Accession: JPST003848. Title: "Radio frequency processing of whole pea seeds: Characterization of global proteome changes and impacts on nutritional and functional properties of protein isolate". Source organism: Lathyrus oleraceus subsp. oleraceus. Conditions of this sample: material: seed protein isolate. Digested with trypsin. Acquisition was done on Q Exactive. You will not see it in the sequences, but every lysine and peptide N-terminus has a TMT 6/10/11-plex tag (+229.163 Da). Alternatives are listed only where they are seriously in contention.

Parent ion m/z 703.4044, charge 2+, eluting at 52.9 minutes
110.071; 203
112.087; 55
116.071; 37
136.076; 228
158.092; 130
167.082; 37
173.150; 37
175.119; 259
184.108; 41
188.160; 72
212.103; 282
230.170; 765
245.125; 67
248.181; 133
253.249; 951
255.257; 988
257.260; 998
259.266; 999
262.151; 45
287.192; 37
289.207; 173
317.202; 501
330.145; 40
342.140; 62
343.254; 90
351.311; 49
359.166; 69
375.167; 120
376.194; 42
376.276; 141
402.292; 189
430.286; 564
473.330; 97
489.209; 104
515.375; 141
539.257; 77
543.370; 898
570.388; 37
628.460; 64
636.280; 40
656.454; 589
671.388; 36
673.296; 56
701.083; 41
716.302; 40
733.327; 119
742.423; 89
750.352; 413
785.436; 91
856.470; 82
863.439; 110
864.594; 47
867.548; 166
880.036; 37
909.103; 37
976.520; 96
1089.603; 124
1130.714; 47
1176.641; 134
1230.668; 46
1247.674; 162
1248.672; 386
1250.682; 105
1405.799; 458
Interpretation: SLLLPNYNSR 99%
PTMs: only the fixed ones; Mass error: +1.0 ppm; Share of listed intensity explained: 49%; Neutral mass: 1404.794 Da
Peak annotations: immonium R-NH3 = 112.087, immonium Y = 136.076, y1-NH3 = 158.092, y1 = 175.119, intact tag = 230.170, y2-NH3 = 245.125, y2 = 262.151, a1 = 289.207, b1 = 317.202, y3-NH3 = 359.166, int PNY = 375.167, y3 = 376.194, a2 = 402.292, b2 = 430.286, int PNYN = 489.209, a3 = 515.375, y4 = 539.257, b3 = 543.370, a4 = 628.460, b4 = 656.454, y6-NH3 = 733.327, y6 = 750.352, y7 = 863.439, b6 = 867.548, y8 = 976.520, y9 = 1089.603, precursor = 1405.799